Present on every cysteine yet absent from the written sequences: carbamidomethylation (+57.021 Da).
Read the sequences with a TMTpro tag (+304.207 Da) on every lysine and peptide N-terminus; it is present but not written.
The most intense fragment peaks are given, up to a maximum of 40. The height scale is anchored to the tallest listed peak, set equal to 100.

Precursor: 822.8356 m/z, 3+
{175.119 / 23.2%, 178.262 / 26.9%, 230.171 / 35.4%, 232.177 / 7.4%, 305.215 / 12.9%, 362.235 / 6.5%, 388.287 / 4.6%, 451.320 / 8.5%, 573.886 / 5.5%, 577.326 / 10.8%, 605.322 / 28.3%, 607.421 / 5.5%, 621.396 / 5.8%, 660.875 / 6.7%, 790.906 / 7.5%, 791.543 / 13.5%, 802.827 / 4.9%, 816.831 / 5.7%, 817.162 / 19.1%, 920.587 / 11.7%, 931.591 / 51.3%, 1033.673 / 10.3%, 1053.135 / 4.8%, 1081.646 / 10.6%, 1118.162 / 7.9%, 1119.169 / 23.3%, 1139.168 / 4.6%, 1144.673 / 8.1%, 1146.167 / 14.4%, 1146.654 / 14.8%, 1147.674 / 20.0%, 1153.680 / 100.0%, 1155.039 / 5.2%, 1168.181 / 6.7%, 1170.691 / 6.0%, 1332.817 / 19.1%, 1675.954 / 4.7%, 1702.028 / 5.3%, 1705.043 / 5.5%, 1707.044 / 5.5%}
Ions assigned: 175.119: y1, 305.215: intact tag, 362.235: b1, 573.886: y7(2+), 577.326: a4, 605.322: b4, 607.421: y2, 660.875: b8(2+), 791.543: y4, 816.831: p-18(3+), 817.162: p-17(3+), 920.587: y5, 931.591: y11(2+), 1033.673: y6, 1053.135: y14(2+), 1332.817: y9, 1675.954: b11
Likeliest peptide: GGGEPKGELLEAIKR
Assignment confidence: 99%
Alternatives: none found
Modifications: only the fixed ones | Elemental formula: C91[13C]21H191N23[15N]6O31 | Monoisotopic mass: 2465.4787 Da | Intensity explained: 41% | Bonds covered: 9 of 14 | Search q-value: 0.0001 | Stretches of unproven order: G2-E4, P5-K6, G7-E8, A12-I13

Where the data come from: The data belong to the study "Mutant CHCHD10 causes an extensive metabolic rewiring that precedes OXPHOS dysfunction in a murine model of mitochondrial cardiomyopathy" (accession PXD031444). The sample was obtained from Mus musculus. Experimental condition: material: heart. For digestion, trypsin was used. MS instrument: Orbitrap Fusion Lumos | fragmentation: HCD.